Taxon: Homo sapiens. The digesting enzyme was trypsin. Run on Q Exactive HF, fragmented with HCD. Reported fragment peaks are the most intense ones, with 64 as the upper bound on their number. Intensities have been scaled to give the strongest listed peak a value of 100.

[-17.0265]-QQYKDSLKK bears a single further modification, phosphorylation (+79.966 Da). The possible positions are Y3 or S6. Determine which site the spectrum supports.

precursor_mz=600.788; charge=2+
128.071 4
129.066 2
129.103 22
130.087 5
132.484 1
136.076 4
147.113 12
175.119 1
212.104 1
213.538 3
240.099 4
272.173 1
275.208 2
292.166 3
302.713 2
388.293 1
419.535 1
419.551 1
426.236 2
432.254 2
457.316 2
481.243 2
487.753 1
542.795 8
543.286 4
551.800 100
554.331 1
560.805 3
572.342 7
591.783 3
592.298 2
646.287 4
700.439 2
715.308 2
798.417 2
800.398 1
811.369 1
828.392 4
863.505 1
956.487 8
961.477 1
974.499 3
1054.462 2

The fragment evidence, b5 at 646.287 and y6 at 798.417, agrees with S6 but not with Y3. The peptide is [-17.0265]-QQYKDS[+79.9663]LKK, with the modification on S6.

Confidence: near certain, 99%
Annotation: 129.103 y1-H2O; 130.087 y1-NH3; 136.076 immonium Y; 147.113 y1; 212.104 a2; 240.099 b2; 275.208 y2; 292.166 internal YK; 388.293 y3; 432.254 y7-H3PO4++; 457.316 y4-H3PO4; 481.243 y7++; 551.800 prec-H3PO4++; 572.342 y5-H3PO4; 591.783 prec-H2O++; 646.287 b5; 700.439 y6-H3PO4; 715.308 b6-H3PO4; 798.417 y6; 828.392 b7-H3PO4; 863.505 y7-H3PO4; 956.487 b8-H3PO4; 961.477 y7; 1054.462 b8